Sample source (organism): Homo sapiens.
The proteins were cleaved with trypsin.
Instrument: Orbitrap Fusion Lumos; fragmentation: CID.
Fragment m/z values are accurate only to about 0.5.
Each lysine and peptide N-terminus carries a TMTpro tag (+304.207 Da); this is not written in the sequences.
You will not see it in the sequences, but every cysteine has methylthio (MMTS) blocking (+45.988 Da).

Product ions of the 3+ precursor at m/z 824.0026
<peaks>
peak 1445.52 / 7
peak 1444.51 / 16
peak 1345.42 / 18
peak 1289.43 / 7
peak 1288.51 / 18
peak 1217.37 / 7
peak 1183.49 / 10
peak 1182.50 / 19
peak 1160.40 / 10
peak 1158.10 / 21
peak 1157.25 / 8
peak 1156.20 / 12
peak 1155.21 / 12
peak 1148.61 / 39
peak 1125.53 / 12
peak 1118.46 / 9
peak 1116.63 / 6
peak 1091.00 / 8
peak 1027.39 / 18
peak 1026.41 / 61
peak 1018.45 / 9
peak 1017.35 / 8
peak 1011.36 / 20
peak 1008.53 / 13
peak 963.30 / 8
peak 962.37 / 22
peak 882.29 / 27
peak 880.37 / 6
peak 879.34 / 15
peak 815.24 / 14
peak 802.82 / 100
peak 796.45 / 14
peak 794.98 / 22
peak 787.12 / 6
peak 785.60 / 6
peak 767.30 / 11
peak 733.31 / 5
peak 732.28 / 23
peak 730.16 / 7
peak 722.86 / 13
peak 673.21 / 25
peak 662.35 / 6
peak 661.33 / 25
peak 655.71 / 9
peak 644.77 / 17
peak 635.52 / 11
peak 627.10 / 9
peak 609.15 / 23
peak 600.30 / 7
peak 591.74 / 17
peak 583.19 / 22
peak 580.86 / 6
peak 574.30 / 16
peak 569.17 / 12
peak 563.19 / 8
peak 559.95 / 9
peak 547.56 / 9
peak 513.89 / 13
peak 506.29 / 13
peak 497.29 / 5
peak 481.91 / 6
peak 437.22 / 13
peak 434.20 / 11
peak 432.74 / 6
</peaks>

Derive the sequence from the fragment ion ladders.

For precursor m/z 824.0026 and charge 3+: neutral mass 2468.986 Da.

From the C-terminus, the y series, with water plus one proton (19.018) as its origin:
y ion 437.22: +418.20 = a gap of unknown composition
y ion 574.30: +137.08 = H
y ion 661.33: +87.03 = S
y ion 732.28: +70.95 = A
y ion 879.34: +147.06 = possibly F, or M(+15.99)
y ion 1026.41: +147.07 = F
y ion 1125.53: +99.12 = V
y ion 1182.50: +56.97 = G
Delta (MH+ - last y): 1287.49 = a gap of unknown composition

b series, N-terminal end first, starting from the mass of a proton (1.007):
b1 434.20: +433.19 = E with the terminal +304.21
b2 583.19: +148.99 = C(+45.99)
b4 767.30: +184.11 = a gap, perhaps A + L/I, or P + S
b5 882.29: +114.99 = D
b6 1011.36: +129.07 = E
b7 1160.40: +149.04 = C(+45.99)
b8 1217.37: +56.97 = G
b9 1288.51: +71.14 = A
b10 1345.42: +56.91 = G
b11 1444.51: +99.09 = V

These singly charged ions give only part of the sequence: EC<gap 184.11>DECGAGVF<gap 147.06>ASH<gap 418.20>.

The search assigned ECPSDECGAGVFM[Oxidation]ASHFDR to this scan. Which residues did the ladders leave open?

184.11 = PS (calculated 184.085)
147.06 = M[Oxidation] (calculated 147.035)
418.20 = FDR (calculated 418.196)
Whole peptide: calculated 2468.985 Da, measured 2468.986.

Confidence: very high, 99%
Interpreted peaks:
y3: 437.22
y4: 574.30
y5: 661.33
y6: 732.28
y7: 879.34
y8: 1026.41
y8^2: 513.89
y9: 1125.53
y9^2: 563.19
y10: 1182.50
y10^2: 591.74
y11^2: 627.10
y12^2: 655.71
y13^2: 730.16
y14^2: 794.98
b1: 434.20
b2: 583.19
b4: 767.30
b5: 882.29
b6: 1011.36
b7: 1160.40
b7^2: 580.86
b8: 1217.37
b9: 1288.51
b9^2: 644.77
b10: 1345.42
b10^2: 673.21
b11: 1444.51
b11^2: 722.86
b12^2: 796.45
b16^2: 1017.35
b17^2: 1091.00
b18^2: 1148.61
y6 M+1: 733.31
y7 M+1: 880.37
y8 M+1: 1027.39
y10 M+1: 1183.49
b9 M+1: 1289.43
b11 M+1: 1445.52